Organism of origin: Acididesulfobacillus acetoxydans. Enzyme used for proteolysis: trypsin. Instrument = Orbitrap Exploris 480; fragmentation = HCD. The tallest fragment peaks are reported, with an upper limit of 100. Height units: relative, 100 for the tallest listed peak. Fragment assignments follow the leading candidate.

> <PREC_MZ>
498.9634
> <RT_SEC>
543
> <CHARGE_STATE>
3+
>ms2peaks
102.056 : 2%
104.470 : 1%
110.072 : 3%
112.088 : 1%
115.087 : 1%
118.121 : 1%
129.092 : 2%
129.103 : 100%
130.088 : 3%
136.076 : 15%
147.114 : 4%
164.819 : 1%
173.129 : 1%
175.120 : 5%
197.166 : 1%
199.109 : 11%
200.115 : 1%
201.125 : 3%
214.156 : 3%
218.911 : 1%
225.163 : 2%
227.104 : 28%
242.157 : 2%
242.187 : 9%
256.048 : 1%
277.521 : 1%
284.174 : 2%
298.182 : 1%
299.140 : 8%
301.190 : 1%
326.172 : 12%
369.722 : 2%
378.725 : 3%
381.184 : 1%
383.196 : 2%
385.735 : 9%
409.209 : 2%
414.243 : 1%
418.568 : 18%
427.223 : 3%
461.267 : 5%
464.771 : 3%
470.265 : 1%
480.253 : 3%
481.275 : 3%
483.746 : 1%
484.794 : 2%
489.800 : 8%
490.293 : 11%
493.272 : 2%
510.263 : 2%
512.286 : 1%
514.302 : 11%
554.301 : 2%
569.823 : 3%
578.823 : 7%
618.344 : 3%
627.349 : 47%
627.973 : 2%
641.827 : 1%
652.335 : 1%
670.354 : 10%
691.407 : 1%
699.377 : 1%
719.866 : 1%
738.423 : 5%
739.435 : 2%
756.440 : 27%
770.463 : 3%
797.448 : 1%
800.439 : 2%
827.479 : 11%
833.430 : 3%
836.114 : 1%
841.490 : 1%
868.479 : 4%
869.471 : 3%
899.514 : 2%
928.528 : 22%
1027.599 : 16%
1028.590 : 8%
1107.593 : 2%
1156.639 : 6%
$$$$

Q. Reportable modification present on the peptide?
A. No, none.

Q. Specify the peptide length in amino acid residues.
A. The peptide has 14 residues.

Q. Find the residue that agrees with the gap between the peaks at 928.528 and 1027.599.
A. A difference of 99.071 is observed; it matches valine (V), residue mass 99.068.

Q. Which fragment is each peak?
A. 147.114 y1 | 756.440 y7 | 378.725 y7²⁺ | 827.479 y8 | 414.243 y8²⁺ | 928.528 y9 | 464.771 y9²⁺ | 1027.599 y10 | 514.302 y10²⁺ | 1156.639 y11 | 578.823 y11²⁺ | 627.349 y12²⁺ | 418.568 y12³⁺ | 461.267 y13³⁺ | 242.187 b2 | 739.435 b7 | 129.103 y1-H2O | 130.088 y1-NH3 | 738.423 y7-H2O | 369.722 y7-H2O²⁺ | 569.823 y11-H2O²⁺ | 618.344 y12-H2O²⁺ | 225.163 b2-NH3 | 326.172 PEV internal | 427.223 PEVT internal | 102.056 Imm-E | 112.088 Imm-R-NH3

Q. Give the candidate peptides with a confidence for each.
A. LKPEVTAPVRAGEK
Est. probability: 0.99